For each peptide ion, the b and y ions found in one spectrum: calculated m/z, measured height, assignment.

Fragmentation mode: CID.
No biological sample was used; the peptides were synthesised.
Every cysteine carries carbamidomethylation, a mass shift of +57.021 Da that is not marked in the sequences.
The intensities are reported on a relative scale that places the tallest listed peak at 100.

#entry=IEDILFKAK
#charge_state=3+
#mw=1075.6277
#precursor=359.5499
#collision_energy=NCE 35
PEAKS
> mz[606.397]=11.00 (y5)
> mz[493.313]=34.01 (y4)
> mz[482.279]=100.00 (y8++)
> mz[471.245]=7.00 (b4)
> mz[465.768]=1.00 (b8++)
> mz[417.758]=39.99 (y7++)
> mz[360.244]=2.00 (y6++)
> mz[346.245]=4.00 (y3)
> mz[303.702]=4.00 (y5++)
> mz[247.160]=12.00 (y4++)
> mz[243.134]=14.00 (b2)
> mz[218.150]=2.00 (y2)
> mz[147.113]=7.00 (y1)
//

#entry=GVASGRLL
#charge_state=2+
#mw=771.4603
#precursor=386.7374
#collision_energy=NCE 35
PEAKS
> mz[641.373]=5.00 (b7)
> mz[616.378]=100.00 (y6)
> mz[545.341]=42.99 (y5)
> mz[528.289]=2.00 (b6)
> mz[458.309]=28.00 (y4)
> mz[401.287]=2.00 (y3)
> mz[372.188]=4.00 (b5)
> mz[358.227]=2.00 (y7++)
> mz[321.190]=2.00 (b7++)
> mz[315.166]=15.00 (b4)
> mz[308.692]=31.01 (y6++)
> mz[245.186]=2.00 (y2)
> mz[228.134]=18.99 (b3)
> mz[157.097]=30.00 (b2)
> mz[132.102]=2.00 (y1)
//

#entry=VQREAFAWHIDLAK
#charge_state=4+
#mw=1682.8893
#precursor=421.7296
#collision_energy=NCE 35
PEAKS
> mz[733.881]=6.00 (b12++)
> mz[696.404]=3.00 (y6)
> mz[677.339]=3.00 (b11++)
> mz[586.317]=2.00 (y10++)
> mz[584.315]=3.00 (b5)
> mz[563.283]=4.00 (b9++)
> mz[559.345]=5.00 (y5)
> mz[550.798]=12.00 (y9++)
> mz[528.948]=100.00 (y13+++)
> mz[513.278]=2.00 (b4)
> mz[489.589]=1.00 (b12+++)
> mz[486.261]=39.99 (y12+++)
> mz[477.264]=11.00 (y8++)
> mz[451.895]=3.00 (b11+++)
> mz[446.261]=4.00 (y4)
> mz[441.745]=9.00 (y7++)
> mz[413.552]=11.00 (b10+++)
> mz[375.858]=5.00 (b9+++)
> mz[367.534]=7.00 (y9+++)
> mz[366.195]=5.00 (b6++)
> mz[348.706]=4.00 (y6++)
> mz[331.234]=4.00 (y3)
> mz[318.512]=1.00 (y8+++)
> mz[292.661]=3.00 (b5++)
> mz[257.143]=1.00 (b4++)
> mz[228.134]=2.00 (b2)
//

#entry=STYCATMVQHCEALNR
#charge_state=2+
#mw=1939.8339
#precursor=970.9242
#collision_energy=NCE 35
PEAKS
> mz[1766.729]=8.00 (b15)
> mz[1652.687]=10.00 (b14)
> mz[1589.698]=6.00 (y13)
> mz[1539.603]=9.00 (b13)
> mz[1468.565]=16.00 (b12)
> mz[1429.667]=21.00 (y12)
> mz[1358.630]=40.99 (y11)
> mz[1339.523]=9.00 (b11)
> mz[1257.583]=46.00 (y10)
> mz[1179.492]=18.01 (b10)
> mz[1126.542]=74.02 (y9)
> mz[1042.433]=3.00 (b9)
> mz[1027.474]=100.00 (y8)
> mz[927.408]=3.00 (y15++)
> mz[914.375]=7.00 (b8)
> mz[899.415]=87.99 (y7)
> mz[883.868]=1.00 (b15++)
> mz[876.884]=45.00 (y14++)
> mz[815.306]=5.00 (b7)
> mz[795.353]=36.01 (y13++)
> mz[762.356]=56.98 (y6)
> mz[734.786]=2.00 (b12++)
> mz[715.337]=7.00 (y12++)
> mz[684.266]=3.00 (b6)
> mz[679.819]=8.00 (y11++)
> mz[670.265]=2.00 (b11++)
> mz[629.295]=3.00 (y10++)
> mz[602.326]=13.00 (y5)
> mz[583.218]=3.00 (b5)
> mz[563.775]=3.00 (y9++)
> mz[512.181]=3.00 (b4)
> mz[473.283]=18.99 (y4)
> mz[402.246]=5.00 (y3)
> mz[289.162]=2.00 (y2)
//

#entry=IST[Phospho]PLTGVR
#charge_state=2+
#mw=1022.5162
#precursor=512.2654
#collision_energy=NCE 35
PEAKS
> mz[910.439]=13.00 (y8)
> mz[823.407]=13.00 (y7)
> mz[693.322]=1.00 (b6)
> mz[642.393]=100.00 (y6)
> mz[592.274]=2.00 (b5)
> mz[545.341]=5.00 (y5)
> mz[479.190]=2.00 (b4)
> mz[455.723]=10.00 (y8++)
> mz[432.257]=22.00 (y4)
> mz[412.207]=11.00 (y7++)
> mz[382.137]=24.00 (b3)
> mz[331.209]=14.00 (y3)
> mz[321.700]=6.00 (y6++)
> mz[274.187]=1.00 (y2)
> mz[201.123]=9.00 (b2)
> mz[175.119]=4.00 (y1)
//

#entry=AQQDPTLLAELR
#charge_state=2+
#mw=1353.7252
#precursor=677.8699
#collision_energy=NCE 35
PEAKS
> mz[1180.621]=9.00 (b11)
> mz[1155.637]=85.01 (y10)
> mz[1067.537]=13.00 (b10)
> mz[1027.578]=62.99 (y9)
> mz[938.494]=13.00 (b9)
> mz[912.551]=100.00 (y8)
> mz[867.457]=30.00 (b8)
> mz[815.499]=4.00 (y7)
> mz[754.373]=22.00 (b7)
> mz[714.451]=7.00 (y6)
> mz[642.351]=17.00 (y11++)
> mz[641.289]=15.00 (b6)
> mz[601.367]=32.01 (y5)
> mz[578.322]=56.98 (y10++)
> mz[540.241]=1.00 (b5)
> mz[514.293]=2.00 (y9++)
> mz[488.283]=37.01 (y4)
> mz[456.779]=1.00 (y8++)
> mz[443.188]=37.99 (b4)
> mz[417.246]=20.00 (y3)
> mz[408.253]=1.00 (y7++)
> mz[328.162]=10.00 (b3)
> mz[288.203]=11.00 (y2)
> mz[200.103]=9.00 (b2)
//

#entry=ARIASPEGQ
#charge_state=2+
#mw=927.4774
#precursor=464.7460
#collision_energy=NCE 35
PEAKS
> mz[782.416]=30.00 (b8)
> mz[725.394]=60.01 (b7)
> mz[701.346]=6.00 (y7)
> mz[596.352]=2.00 (b6)
> mz[588.262]=4.00 (y6)
> mz[517.225]=48.00 (y5)
> mz[499.299]=100.00 (b5)
> mz[430.193]=87.99 (y4)
> mz[429.227]=3.00 (y8++)
> mz[412.267]=66.99 (b4)
> mz[391.711]=8.00 (b8++)
> mz[363.201]=3.00 (b7++)
> mz[341.230]=5.00 (b3)
> mz[333.140]=2.00 (y3)
> mz[228.146]=4.00 (b2)
> mz[204.098]=23.00 (y2)
> mz[147.076]=9.00 (y1)
//

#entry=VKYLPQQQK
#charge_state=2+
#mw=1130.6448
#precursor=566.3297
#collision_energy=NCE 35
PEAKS
> mz[985.547]=4.00 (b8)
> mz[904.489]=100.00 (y7)
> mz[857.488]=2.00 (b7)
> mz[741.425]=34.01 (y6)
> mz[729.429]=2.00 (b6)
> mz[628.341]=98.00 (y5)
> mz[531.289]=2.00 (y4)
> mz[516.795]=27.00 (y8++)
> mz[504.318]=24.00 (b4)
> mz[403.230]=2.00 (y3)
> mz[391.234]=17.00 (b3)
> mz[275.171]=1.00 (y2)
> mz[228.171]=18.01 (b2)
//

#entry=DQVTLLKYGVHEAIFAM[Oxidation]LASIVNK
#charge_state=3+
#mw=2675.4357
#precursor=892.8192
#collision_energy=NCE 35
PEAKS
> mz[1785.953]=1.00 (b16)
> mz[1715.915]=2.00 (y16)
> mz[1714.916]=1.00 (b15)
> mz[1567.848]=6.00 (b14)
> mz[1559.825]=2.00 (y14)
> mz[1454.764]=4.00 (b13)
> mz[1422.766]=10.00 (y13)
> mz[1383.727]=2.00 (b12)
> mz[1293.724]=21.00 (y12)
> mz[1281.212]=1.00 (y23++)
> mz[1265.672]=39.99 (b23++)
> mz[1254.684]=6.00 (b11)
> mz[1222.686]=30.00 (y11)
> mz[1217.182]=34.01 (y22++)
> mz[1208.651]=72.02 (b22++)
> mz[1167.648]=60.01 (y21++)
> mz[1159.117]=40.99 (b21++)
> mz[1117.625]=37.01 (b10)
> mz[1109.602]=100.00 (y10)
> mz[1102.575]=31.01 (b20++)
> mz[1060.582]=34.01 (y19++)
> mz[1059.059]=91.02 (b19++)
> mz[1023.540]=47.00 (b18++)
> mz[1018.557]=5.00 (b9)
> mz[1004.040]=18.99 (y18++)
> mz[966.998]=40.99 (b17++)
> mz[962.534]=56.01 (y9)
> mz[961.535]=11.00 (b8)
> mz[939.993]=12.00 (y17++)
> mz[893.480]=2.00 (b16++)
> mz[858.461]=32.01 (y16++)
> mz[857.962]=24.00 (b15++)
> mz[829.950]=9.00 (y15++)
> mz[798.472]=5.00 (b7)
> mz[784.428]=72.02 (b14++)
> mz[780.416]=18.99 (y14++)
> mz[744.461]=28.00 (y7)
> mz[727.886]=60.99 (b13++)
> mz[711.887]=2.00 (y13++)
> mz[692.367]=46.00 (b12++)
> mz[670.377]=25.00 (b6)
> mz[647.365]=2.00 (y12++)
> mz[631.377]=38.99 (y6)
> mz[627.846]=14.00 (b11++)
> mz[611.847]=1.00 (y11++)
> mz[560.340]=50.00 (y5)
> mz[559.316]=2.00 (b10++)
> mz[557.293]=10.00 (b5)
> mz[555.305]=4.00 (y10++)
> mz[481.771]=2.00 (y9++)
> mz[473.308]=12.00 (y4)
> mz[446.252]=2.00 (y8++)
> mz[444.209]=7.00 (b4)
> mz[399.740]=1.00 (b7++)
> mz[372.734]=1.00 (y7++)
> mz[360.224]=23.00 (y3)
> mz[343.161]=9.00 (b3)
> mz[261.156]=6.00 (y2)
//

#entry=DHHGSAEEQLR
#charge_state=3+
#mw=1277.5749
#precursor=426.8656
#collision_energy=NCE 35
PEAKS
> mz[863.328]=2.00 (b8)
> mz[832.416]=1.00 (y7)
> mz[745.384]=10.00 (y6)
> mz[734.285]=12.00 (b7)
> mz[674.347]=32.01 (y5)
> mz[605.243]=22.00 (b6)
> mz[582.281]=3.00 (y10++)
> mz[552.739]=9.00 (b10++)
> mz[545.304]=100.00 (y4)
> mz[534.206]=16.00 (b5)
> mz[513.752]=12.00 (y9++)
> mz[496.197]=24.00 (b9++)
> mz[447.173]=5.00 (b4)
> mz[445.222]=8.00 (y8++)
> mz[416.262]=81.98 (y3)
> mz[390.152]=10.00 (b3)
> mz[373.196]=15.00 (y6++)
> mz[367.646]=96.00 (b7++)
> mz[337.677]=7.00 (y5++)
> mz[303.125]=36.01 (b6++)
> mz[288.203]=39.99 (y2)
> mz[273.156]=8.00 (y4++)
> mz[267.606]=23.00 (b5++)
> mz[253.093]=6.00 (b2)
> mz[224.090]=2.00 (b4++)
> mz[208.634]=3.00 (y3++)
> mz[195.580]=4.00 (b3++)
> mz[175.119]=33.01 (y1)
//

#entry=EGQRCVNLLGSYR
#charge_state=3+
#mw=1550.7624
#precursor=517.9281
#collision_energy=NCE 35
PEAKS
> mz[957.457]=3.00 (b8)
> mz[844.373]=2.00 (b7)
> mz[822.447]=8.00 (y7)
> mz[730.330]=2.00 (b6)
> mz[711.867]=4.00 (y12++)
> mz[708.404]=8.00 (y6)
> mz[619.327]=2.00 (y10++)
> mz[595.320]=39.99 (y5)
> mz[564.285]=3.00 (b10++)
> mz[535.774]=32.01 (b9++)
> mz[482.236]=100.00 (y4)
> mz[479.232]=45.00 (b8++)
> mz[471.231]=10.00 (b4)
> mz[425.214]=7.00 (y3)
> mz[422.690]=8.00 (b7++)
> mz[411.727]=2.00 (y7++)
> mz[365.669]=3.00 (b6++)
> mz[354.706]=2.00 (y6++)
> mz[338.182]=1.00 (y2)
> mz[298.164]=7.00 (y5++)
//